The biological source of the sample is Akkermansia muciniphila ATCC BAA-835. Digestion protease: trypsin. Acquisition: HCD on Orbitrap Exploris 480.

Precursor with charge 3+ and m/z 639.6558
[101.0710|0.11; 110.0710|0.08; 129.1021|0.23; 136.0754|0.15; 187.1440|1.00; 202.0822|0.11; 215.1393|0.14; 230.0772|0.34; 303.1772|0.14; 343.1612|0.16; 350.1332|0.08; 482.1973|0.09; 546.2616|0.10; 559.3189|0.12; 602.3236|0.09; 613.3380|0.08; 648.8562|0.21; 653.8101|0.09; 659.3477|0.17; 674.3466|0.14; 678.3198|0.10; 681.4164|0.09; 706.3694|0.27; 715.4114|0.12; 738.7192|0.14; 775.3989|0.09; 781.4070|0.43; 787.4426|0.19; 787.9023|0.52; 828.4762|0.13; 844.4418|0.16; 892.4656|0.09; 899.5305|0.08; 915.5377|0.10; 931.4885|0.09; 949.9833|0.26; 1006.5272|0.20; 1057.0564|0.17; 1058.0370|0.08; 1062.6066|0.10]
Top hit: NDIYDAYFKKLQDAGR
Posterior probability: 99%
Mods: none
Precursor mass error: +1.4 ppm
Matched intensity: 43%
Bond coverage: 11 of 15
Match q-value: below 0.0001
Taxon: Akkermansia muciniphila
Observed mass: 1915.946 Da
Ions assigned:
[101.0710|0.11 (imm Q); 110.0710|0.08 (?); 129.1021|0.23 (?); 136.0754|0.15 (imm Y); 187.1440|1.00 (?); 202.0822|0.11 (a2); 215.1393|0.14 (?); 230.0772|0.34 (b2); 303.1772|0.14 (y3); 343.1612|0.16 (b3); 350.1332|0.08 (internal YDA); 482.1973|0.09 (?); 546.2616|0.10 (y5); 559.3189|0.12 (?); 602.3236|0.09 (?); 613.3380|0.08 (y10^2); 648.8562|0.21 (y11^2); 653.8101|0.09 (?); 659.3477|0.17 (y6); 674.3466|0.14 (?); 678.3198|0.10 (?); 681.4164|0.09 (?); 706.3694|0.27 (y12^2); 715.4114|0.12 (?); 738.7192|0.14 (?); 775.3989|0.09 (?); 781.4070|0.43 (?); 787.4426|0.19 (y7); 787.9023|0.52 (y13^2); 828.4762|0.13 (?); 844.4418|0.16 (y14^2); 892.4656|0.09 (?); 899.5305|0.08 (?); 915.5377|0.10 (y8); 931.4885|0.09 (?); 949.9833|0.26 (?); 1006.5272|0.20 (?); 1057.0564|0.17 (?); 1058.0370|0.08 (?); 1062.6066|0.10 (y9)]